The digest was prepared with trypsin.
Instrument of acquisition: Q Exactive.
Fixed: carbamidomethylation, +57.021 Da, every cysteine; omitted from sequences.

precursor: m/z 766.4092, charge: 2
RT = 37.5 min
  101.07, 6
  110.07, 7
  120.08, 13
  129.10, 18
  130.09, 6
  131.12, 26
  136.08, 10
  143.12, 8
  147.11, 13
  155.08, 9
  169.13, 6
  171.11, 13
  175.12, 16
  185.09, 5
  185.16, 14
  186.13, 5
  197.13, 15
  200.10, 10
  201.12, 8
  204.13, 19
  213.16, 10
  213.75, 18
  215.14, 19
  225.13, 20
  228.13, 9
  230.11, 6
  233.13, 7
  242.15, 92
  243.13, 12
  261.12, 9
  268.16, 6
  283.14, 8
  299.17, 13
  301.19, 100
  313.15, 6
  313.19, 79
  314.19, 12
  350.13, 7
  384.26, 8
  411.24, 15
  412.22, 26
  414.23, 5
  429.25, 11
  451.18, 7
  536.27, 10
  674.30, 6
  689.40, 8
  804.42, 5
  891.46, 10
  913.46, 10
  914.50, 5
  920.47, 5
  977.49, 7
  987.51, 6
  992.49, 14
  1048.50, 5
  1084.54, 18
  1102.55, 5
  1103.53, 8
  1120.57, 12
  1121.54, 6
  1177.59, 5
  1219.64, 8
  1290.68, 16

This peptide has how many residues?
Peptide length = 14 residues.

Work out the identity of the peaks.
147.11 [y_1], 204.13 [y_2], 301.19 [y_3], 429.25 [y_4], 689.40 [y_6], 804.42 [y_7], 891.46 [y_8], 992.49 [y_9], 1120.57 [y_10], 1219.64 [y_11], 1290.68 [y_12], 242.15 [b_2], 313.19 [b_3], 129.10 [y_1-H2O], 130.09 [y_1-NH3], 186.13 [y_2-H2O], 411.24 [y_4-H2O], 412.22 [y_4-NH3], 1102.55 [y_10-H2O], 1103.53 [y_10-NH3], 225.13 [b_2-NH3], 143.12 [int(AV-CO)], 155.08 [int(PG)], 171.11 [int(AV)], 200.10 [int(QA)], 230.11 [int(QT)], 283.14 [int(QPG)], 299.17 [int(QAV)], 451.18 [int(TSDF)], 101.07 [Q immonium], 120.08 [F immonium]

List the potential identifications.
IQAVQTSDFIQPGK - 99%

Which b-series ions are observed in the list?
b2 and b3.

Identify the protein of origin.
Putative lipoprotein LpqE (lpqE, P9WK63), residues 62 to 75.

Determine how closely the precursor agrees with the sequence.
With a calculated m/z of 766.4094, the error comes to -0.2 ppm.